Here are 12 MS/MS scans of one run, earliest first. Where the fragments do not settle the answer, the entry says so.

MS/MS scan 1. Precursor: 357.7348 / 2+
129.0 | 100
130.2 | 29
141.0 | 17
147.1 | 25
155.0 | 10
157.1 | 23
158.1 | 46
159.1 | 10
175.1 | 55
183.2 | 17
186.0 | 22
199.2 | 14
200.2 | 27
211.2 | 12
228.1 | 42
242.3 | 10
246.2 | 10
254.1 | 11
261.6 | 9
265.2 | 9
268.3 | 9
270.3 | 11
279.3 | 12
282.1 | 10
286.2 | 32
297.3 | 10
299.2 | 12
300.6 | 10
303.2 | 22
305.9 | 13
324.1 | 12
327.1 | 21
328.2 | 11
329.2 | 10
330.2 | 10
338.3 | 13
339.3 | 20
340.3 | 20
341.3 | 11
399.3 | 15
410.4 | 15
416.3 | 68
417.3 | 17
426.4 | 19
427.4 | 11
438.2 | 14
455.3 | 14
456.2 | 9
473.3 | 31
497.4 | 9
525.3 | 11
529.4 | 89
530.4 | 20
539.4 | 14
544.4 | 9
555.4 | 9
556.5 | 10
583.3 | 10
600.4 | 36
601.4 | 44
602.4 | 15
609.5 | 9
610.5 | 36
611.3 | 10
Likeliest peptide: no confident match

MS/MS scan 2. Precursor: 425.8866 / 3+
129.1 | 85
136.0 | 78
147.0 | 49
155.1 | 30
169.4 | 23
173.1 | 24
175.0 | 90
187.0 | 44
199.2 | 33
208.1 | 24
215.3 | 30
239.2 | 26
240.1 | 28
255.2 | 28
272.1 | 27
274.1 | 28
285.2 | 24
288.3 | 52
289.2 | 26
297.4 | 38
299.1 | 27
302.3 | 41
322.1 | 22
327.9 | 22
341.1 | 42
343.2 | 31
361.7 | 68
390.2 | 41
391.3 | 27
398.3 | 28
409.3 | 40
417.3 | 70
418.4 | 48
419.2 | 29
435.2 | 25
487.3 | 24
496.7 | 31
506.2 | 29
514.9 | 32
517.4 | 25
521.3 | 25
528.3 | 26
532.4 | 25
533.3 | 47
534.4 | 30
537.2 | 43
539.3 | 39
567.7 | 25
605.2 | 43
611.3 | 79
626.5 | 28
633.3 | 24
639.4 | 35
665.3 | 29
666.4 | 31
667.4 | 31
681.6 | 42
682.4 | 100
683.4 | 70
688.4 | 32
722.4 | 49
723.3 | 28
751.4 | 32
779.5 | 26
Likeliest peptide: unknown

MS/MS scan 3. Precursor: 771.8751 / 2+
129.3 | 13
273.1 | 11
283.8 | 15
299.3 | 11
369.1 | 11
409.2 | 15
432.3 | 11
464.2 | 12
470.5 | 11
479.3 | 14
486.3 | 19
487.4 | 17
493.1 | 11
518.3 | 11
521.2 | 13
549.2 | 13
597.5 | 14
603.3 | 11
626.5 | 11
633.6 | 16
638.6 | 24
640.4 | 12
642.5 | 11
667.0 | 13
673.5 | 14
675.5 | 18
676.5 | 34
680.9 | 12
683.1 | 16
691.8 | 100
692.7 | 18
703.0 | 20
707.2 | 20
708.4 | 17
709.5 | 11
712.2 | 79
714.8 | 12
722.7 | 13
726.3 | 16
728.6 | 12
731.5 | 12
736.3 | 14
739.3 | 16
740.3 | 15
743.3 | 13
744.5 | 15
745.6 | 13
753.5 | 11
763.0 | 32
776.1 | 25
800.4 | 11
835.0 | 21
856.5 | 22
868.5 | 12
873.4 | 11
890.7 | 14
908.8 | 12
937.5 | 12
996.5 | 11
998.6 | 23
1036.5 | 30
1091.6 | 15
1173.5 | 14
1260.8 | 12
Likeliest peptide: unidentified

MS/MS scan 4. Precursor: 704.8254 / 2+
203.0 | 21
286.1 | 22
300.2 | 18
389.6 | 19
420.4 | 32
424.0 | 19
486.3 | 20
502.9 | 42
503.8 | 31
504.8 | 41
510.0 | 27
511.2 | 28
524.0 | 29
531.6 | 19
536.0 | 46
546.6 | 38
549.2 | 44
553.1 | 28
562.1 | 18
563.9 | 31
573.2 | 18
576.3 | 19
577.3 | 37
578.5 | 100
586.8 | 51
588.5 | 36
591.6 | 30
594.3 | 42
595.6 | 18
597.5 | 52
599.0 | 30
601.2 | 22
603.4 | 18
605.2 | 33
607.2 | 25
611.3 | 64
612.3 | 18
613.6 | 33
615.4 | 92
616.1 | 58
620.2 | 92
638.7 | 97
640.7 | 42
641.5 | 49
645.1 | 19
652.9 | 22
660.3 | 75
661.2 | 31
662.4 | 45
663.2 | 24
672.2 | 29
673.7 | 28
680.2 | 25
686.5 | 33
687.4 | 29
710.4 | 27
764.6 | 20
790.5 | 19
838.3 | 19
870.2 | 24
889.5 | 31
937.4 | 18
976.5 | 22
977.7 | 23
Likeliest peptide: DTTDSVQIESEGK (probable)
Error: -0.2 ppm
Labelled peaks:
203.0 | 21 [?]
286.1 | 22 [?]
300.2 | 18 [b3-H2O]
389.6 | 19 [?]
420.4 | 32 [y4]
424.0 | 19 [?]
486.3 | 20 [?]
502.9 | 42 [?]
503.8 | 31 [?]
504.8 | 41 [?]
510.0 | 27 [?]
511.2 | 28 [?]
524.0 | 29 [?]
531.6 | 19 [?]
536.0 | 46 [?]
546.6 | 38 [y10(2+)]
549.2 | 44 [y5]
553.1 | 28 [?]
562.1 | 18 [?]
563.9 | 31 [?]
573.2 | 18 [?]
576.3 | 19 [?]
577.3 | 37 [?]
578.5 | 100 [?]
586.8 | 51 [?]
588.5 | 36 [?]
591.6 | 30 [?]
594.3 | 42 [?]
595.6 | 18 [?]
597.5 | 52 [?]
599.0 | 30 [?]
601.2 | 22 [b6-H2O]
603.4 | 18 [?]
605.2 | 33 [?]
607.2 | 25 [?]
611.3 | 64 [?]
612.3 | 18 [?]
613.6 | 33 [?]
615.4 | 92 [?]
616.1 | 58 [?]
620.2 | 92 [?]
638.7 | 97 [?]
640.7 | 42 [?]
641.5 | 49 [?]
645.1 | 19 [?]
652.9 | 22 [?]
660.3 | 75 [?]
661.2 | 31 [?]
662.4 | 45 [y6]
663.2 | 24 [?]
672.2 | 29 [?]
673.7 | 28 [?]
680.2 | 25 [?]
686.5 | 33 [?]
687.4 | 29 [?]
710.4 | 27 [?]
764.6 | 20 [?]
790.5 | 19 [y7]
838.3 | 19 [?]
870.2 | 24 [?]
889.5 | 31 [y8]
937.4 | 18 [?]
976.5 | 22 [y9]
977.7 | 23 [?]

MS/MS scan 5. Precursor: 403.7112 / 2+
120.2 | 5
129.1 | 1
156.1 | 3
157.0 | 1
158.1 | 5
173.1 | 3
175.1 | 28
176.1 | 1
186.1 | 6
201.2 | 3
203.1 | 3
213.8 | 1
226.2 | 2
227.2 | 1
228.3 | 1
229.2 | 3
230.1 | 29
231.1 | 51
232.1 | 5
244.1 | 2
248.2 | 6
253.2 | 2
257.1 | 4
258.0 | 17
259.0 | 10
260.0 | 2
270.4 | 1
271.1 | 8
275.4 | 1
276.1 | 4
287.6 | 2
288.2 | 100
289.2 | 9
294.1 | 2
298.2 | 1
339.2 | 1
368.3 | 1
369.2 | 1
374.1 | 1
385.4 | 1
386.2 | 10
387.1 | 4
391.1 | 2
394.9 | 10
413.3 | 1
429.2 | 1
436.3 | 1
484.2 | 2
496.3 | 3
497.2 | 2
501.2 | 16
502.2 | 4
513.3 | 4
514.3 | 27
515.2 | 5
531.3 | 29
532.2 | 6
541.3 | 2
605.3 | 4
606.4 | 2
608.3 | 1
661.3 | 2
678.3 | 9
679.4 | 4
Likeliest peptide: no reliable match

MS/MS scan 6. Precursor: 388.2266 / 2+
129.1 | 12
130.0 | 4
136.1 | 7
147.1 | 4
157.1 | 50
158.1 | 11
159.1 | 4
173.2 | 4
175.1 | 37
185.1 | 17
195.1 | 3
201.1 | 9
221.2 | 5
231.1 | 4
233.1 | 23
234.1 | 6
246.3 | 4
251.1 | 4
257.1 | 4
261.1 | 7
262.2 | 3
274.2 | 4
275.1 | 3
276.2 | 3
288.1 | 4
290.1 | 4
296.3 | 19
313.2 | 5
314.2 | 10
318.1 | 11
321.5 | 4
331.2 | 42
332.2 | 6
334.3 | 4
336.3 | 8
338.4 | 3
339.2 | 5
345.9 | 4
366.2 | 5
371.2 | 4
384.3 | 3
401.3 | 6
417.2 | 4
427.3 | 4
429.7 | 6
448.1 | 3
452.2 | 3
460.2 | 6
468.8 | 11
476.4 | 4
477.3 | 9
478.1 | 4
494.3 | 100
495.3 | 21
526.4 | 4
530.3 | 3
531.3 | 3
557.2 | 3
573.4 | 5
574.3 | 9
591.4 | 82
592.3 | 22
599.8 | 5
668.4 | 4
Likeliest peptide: ALPYGVR (probable)
Error: -0.2 ppm
Labelled peaks:
129.1 | 12 [?]
130.0 | 4 [?]
136.1 | 7 [Y immonium]
147.1 | 4 [?]
157.1 | 50 [a2 or y1-H2O]
158.1 | 11 [?]
159.1 | 4 [?]
173.2 | 4 [?]
175.1 | 37 [y1]
185.1 | 17 [b2]
195.1 | 3 [?]
201.1 | 9 [?]
221.2 | 5 [?]
231.1 | 4 [?]
233.1 | 23 [?]
234.1 | 6 [?]
246.3 | 4 [?]
251.1 | 4 [?]
257.1 | 4 [?]
261.1 | 7 [?]
262.2 | 3 [?]
274.2 | 4 [y2]
275.1 | 3 [?]
276.2 | 3 [?]
288.1 | 4 [?]
290.1 | 4 [?]
296.3 | 19 [y5(2+)]
313.2 | 5 [y3-H2O]
314.2 | 10 [y3-NH3]
318.1 | 11 [?]
321.5 | 4 [?]
331.2 | 42 [y3]
332.2 | 6 [?]
334.3 | 4 [?]
336.3 | 8 [?]
338.4 | 3 [?]
339.2 | 5 [?]
345.9 | 4 [?]
366.2 | 5 [?]
371.2 | 4 [?]
384.3 | 3 [?]
401.3 | 6 [?]
417.2 | 4 [?]
427.3 | 4 [b4-H2O]
429.7 | 6 [?]
448.1 | 3 [?]
452.2 | 3 [?]
460.2 | 6 [?]
468.8 | 11 [?]
476.4 | 4 [?]
477.3 | 9 [y4-NH3]
478.1 | 4 [?]
494.3 | 100 [y4]
495.3 | 21 [y4 iso1]
526.4 | 4 [?]
530.3 | 3 [?]
531.3 | 3 [?]
557.2 | 3 [?]
573.4 | 5 [?]
574.3 | 9 [y5-NH3]
591.4 | 82 [y5]
592.3 | 22 [y5 iso1]
599.8 | 5 [?]
668.4 | 4 [?]

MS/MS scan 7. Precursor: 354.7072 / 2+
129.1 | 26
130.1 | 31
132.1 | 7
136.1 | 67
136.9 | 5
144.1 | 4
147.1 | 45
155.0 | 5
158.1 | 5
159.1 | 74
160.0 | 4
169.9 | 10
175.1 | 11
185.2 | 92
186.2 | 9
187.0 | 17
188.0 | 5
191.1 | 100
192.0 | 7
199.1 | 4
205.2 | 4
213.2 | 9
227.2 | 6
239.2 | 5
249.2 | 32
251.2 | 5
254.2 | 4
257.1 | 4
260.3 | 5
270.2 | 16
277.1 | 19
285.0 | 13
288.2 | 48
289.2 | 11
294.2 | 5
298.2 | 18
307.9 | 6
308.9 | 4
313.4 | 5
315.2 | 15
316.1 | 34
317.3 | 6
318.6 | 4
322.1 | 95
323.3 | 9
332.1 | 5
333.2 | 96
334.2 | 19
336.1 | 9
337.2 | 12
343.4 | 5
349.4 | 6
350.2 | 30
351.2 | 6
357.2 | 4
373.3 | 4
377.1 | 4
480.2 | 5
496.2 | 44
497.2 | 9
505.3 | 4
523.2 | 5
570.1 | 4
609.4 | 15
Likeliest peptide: no peptide assigned

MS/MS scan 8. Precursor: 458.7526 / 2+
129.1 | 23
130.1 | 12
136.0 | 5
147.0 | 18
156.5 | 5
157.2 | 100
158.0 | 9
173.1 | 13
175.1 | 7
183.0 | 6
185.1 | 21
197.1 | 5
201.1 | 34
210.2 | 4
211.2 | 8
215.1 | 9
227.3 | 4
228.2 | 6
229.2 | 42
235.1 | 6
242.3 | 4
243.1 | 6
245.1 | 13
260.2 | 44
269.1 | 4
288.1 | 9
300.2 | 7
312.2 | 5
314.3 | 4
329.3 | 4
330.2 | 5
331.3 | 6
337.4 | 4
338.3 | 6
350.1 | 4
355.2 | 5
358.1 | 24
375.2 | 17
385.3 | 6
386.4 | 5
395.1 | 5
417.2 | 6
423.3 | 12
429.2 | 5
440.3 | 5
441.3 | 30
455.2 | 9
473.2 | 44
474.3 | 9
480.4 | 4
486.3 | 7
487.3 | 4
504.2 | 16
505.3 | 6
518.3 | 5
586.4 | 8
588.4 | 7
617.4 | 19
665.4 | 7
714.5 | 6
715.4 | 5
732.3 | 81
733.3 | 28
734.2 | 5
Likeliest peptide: AIDLEDIK (confident)
Error: -0.7 ppm
Labelled peaks:
129.1 | 23 [y1-H2O]
130.1 | 12 [?]
136.0 | 5 [?]
147.0 | 18 [y1]
156.5 | 5 [?]
157.2 | 100 [a2]
158.0 | 9 [?]
173.1 | 13 [?]
175.1 | 7 [?]
183.0 | 6 [?]
185.1 | 21 [b2]
197.1 | 5 [?]
201.1 | 34 [?]
210.2 | 4 [?]
211.2 | 8 [?]
215.1 | 9 [?]
227.3 | 4 [?]
228.2 | 6 [?]
229.2 | 42 [?]
235.1 | 6 [?]
242.3 | 4 [y2-H2O]
243.1 | 6 [y2-NH3]
245.1 | 13 [?]
260.2 | 44 [y2]
269.1 | 4 [?]
288.1 | 9 [?]
300.2 | 7 [b3]
312.2 | 5 [?]
314.3 | 4 [?]
329.3 | 4 [?]
330.2 | 5 [?]
331.3 | 6 [?]
337.4 | 4 [?]
338.3 | 6 [?]
350.1 | 4 [?]
355.2 | 5 [?]
358.1 | 24 [?]
375.2 | 17 [y3]
385.3 | 6 [a4]
386.4 | 5 [?]
395.1 | 5 [?]
417.2 | 6 [?]
423.3 | 12 [y7(2+)]
429.2 | 5 [?]
440.3 | 5 [?]
441.3 | 30 [?]
455.2 | 9 [?]
473.2 | 44 [?]
474.3 | 9 [?]
480.4 | 4 [?]
486.3 | 7 [y4-H2O]
487.3 | 4 [?]
504.2 | 16 [y4]
505.3 | 6 [y4 iso1]
518.3 | 5 [?]
586.4 | 8 [?]
588.4 | 7 [?]
617.4 | 19 [y5]
665.4 | 7 [?]
714.5 | 6 [?]
715.4 | 5 [?]
732.3 | 81 [y6]
733.3 | 28 [y6 iso1]
734.2 | 5 [?]

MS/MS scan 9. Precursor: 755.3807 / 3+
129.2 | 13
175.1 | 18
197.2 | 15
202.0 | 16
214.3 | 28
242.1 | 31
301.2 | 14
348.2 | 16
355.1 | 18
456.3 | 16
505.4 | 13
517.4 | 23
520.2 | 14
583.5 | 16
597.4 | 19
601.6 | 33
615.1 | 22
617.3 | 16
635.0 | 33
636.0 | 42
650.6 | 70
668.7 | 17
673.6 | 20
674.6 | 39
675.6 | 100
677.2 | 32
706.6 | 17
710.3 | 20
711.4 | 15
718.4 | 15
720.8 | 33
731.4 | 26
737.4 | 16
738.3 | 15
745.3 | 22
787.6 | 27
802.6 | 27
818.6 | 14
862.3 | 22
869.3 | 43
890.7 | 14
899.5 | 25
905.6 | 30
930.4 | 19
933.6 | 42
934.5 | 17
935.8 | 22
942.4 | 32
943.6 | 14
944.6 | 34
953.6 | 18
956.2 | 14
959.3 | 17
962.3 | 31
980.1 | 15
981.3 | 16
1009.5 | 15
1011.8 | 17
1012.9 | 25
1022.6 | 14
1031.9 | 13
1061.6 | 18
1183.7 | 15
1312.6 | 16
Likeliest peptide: QLVNSSFADLQKPQM[+15.9949]ELDGK (unlikely)
Labelled peaks:
129.2 | 13 [?]
175.1 | 18 [?]
197.2 | 15 [?]
202.0 | 16 [?]
214.3 | 28 [?]
242.1 | 31 [b2]
301.2 | 14 [?]
348.2 | 16 [?]
355.1 | 18 [?]
456.3 | 16 [?]
505.4 | 13 [?]
517.4 | 23 [?]
520.2 | 14 [?]
583.5 | 16 [?]
597.4 | 19 [?]
601.6 | 33 [?]
615.1 | 22 [?]
617.3 | 16 [?]
635.0 | 33 [?]
636.0 | 42 [?]
650.6 | 70 [?]
668.7 | 17 [?]
673.6 | 20 [?]
674.6 | 39 [?]
675.6 | 100 [?]
677.2 | 32 [?]
706.6 | 17 [?]
710.3 | 20 [?]
711.4 | 15 [?]
718.4 | 15 [?]
720.8 | 33 [?]
731.4 | 26 [?]
737.4 | 16 [?]
738.3 | 15 [?]
745.3 | 22 [y13(2+)]
787.6 | 27 [?]
802.6 | 27 [?]
818.6 | 14 [y14(2+)]
862.3 | 22 [y15(2+)]
869.3 | 43 [?]
890.7 | 14 [?]
899.5 | 25 [?]
905.6 | 30 [y16(2+)]
930.4 | 19 [?]
933.6 | 42 [y8]
934.5 | 17 [y8 iso1]
935.8 | 22 [?]
942.4 | 32 [?]
943.6 | 14 [?]
944.6 | 34 [?]
953.6 | 18 [y17-H2O(2+)]
956.2 | 14 [?]
959.3 | 17 [?]
962.3 | 31 [y17(2+) or b9]
980.1 | 15 [?]
981.3 | 16 [?]
1009.5 | 15 [?]
1011.8 | 17 [y18(2+)]
1012.9 | 25 [?]
1022.6 | 14 [?]
1031.9 | 13 [?]
1061.6 | 18 [y9]
1183.7 | 15 [?]
1312.6 | 16 [?]

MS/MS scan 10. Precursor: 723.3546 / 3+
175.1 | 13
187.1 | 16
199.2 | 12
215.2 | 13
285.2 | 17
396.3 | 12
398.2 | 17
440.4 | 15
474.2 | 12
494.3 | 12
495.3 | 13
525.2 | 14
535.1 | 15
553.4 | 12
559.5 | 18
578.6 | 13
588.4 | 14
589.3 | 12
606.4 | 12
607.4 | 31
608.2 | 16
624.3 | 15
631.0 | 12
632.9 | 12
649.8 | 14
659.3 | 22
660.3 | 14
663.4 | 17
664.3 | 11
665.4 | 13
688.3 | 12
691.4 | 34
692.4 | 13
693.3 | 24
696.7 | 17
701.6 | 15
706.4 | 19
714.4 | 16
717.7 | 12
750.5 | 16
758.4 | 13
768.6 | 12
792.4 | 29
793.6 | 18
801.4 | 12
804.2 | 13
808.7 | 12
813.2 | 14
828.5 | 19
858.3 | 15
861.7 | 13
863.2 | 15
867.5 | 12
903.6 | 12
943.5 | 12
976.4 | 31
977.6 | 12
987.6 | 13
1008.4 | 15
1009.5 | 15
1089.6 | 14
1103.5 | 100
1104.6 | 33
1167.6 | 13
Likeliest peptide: no reliable match

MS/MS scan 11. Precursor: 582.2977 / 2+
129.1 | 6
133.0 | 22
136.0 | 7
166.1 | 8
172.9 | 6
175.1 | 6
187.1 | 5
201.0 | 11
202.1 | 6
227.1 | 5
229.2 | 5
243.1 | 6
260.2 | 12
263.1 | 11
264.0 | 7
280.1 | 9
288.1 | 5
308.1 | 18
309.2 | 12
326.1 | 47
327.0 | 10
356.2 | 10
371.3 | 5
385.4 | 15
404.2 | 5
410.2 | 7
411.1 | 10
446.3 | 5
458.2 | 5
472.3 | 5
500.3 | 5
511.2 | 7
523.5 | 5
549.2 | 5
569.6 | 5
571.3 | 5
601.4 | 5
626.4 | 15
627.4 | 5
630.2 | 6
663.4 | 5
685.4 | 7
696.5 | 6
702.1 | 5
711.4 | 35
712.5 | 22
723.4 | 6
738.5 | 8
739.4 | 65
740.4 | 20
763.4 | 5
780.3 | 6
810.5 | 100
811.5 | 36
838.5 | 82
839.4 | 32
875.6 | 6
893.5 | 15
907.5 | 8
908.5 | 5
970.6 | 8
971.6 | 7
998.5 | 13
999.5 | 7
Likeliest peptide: unidentified

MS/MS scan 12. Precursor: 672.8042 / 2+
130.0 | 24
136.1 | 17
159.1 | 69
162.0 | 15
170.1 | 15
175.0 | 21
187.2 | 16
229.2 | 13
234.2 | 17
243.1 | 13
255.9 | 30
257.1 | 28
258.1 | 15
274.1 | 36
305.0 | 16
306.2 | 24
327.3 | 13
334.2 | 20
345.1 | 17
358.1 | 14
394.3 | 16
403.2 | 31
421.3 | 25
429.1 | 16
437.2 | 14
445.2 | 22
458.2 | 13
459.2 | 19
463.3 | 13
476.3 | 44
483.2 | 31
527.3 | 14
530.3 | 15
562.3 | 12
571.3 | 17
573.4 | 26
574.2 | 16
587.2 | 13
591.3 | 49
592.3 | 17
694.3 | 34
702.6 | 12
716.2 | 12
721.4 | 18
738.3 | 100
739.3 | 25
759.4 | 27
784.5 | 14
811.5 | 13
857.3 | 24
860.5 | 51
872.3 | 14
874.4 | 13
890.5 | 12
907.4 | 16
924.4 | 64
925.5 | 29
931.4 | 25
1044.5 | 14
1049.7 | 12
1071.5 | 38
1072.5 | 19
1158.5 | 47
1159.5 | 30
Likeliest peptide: WSFWFDNQSK (confident)
Error: +0.3 ppm
Labelled peaks:
130.0 | 24 [?]
136.1 | 17 [?]
159.1 | 69 [?]
162.0 | 15 [?]
170.1 | 15 [?]
175.0 | 21 [?]
187.2 | 16 [?]
229.2 | 13 [?]
234.2 | 17 [y2]
243.1 | 13 [?]
255.9 | 30 [?]
257.1 | 28 [?]
258.1 | 15 [?]
274.1 | 36 [b2]
305.0 | 16 [?]
306.2 | 24 [?]
327.3 | 13 [?]
334.2 | 20 [?]
345.1 | 17 [?]
358.1 | 14 [?]
394.3 | 16 [?]
403.2 | 31 [b3-H2O]
421.3 | 25 [b3]
429.1 | 16 [?]
437.2 | 14 [?]
445.2 | 22 [?]
458.2 | 13 [y4-H2O]
459.2 | 19 [y4-NH3]
463.3 | 13 [?]
476.3 | 44 [y4]
483.2 | 31 [?]
527.3 | 14 [?]
530.3 | 15 [?]
562.3 | 12 [?]
571.3 | 17 [?]
573.4 | 26 [?]
574.2 | 16 [?]
587.2 | 13 [?]
591.3 | 49 [y5]
592.3 | 17 [y5 iso1]
694.3 | 34 [?]
702.6 | 12 [?]
716.2 | 12 [?]
721.4 | 18 [?]
738.3 | 100 [y6]
739.3 | 25 [y6 iso1]
759.4 | 27 [?]
784.5 | 14 [?]
811.5 | 13 [?]
857.3 | 24 [?]
860.5 | 51 [?]
872.3 | 14 [?]
874.4 | 13 [?]
890.5 | 12 [?]
907.4 | 16 [y7-NH3]
924.4 | 64 [y7]
925.5 | 29 [y7 iso1]
931.4 | 25 [?]
1044.5 | 14 [?]
1049.7 | 12 [?]
1071.5 | 38 [y8]
1072.5 | 19 [y8 iso1]
1158.5 | 47 [y9]
1159.5 | 30 [y9 iso1]

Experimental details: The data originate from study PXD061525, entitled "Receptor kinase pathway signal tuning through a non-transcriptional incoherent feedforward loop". The sample derives from Arabidopsis thaliana. Sample details: treatment: CLE45 peptide; material: roots; dose: 20 nM; time: 3 h treatment; extract: anti-GFP immunoprecipitate, gel lane 15-250 kDa. Enzymatic digestion was performed using trypsin. Tandem mass spectra were obtained on Orbitrap Fusion. The fragment scans are low resolution (about ±0.5 m/z).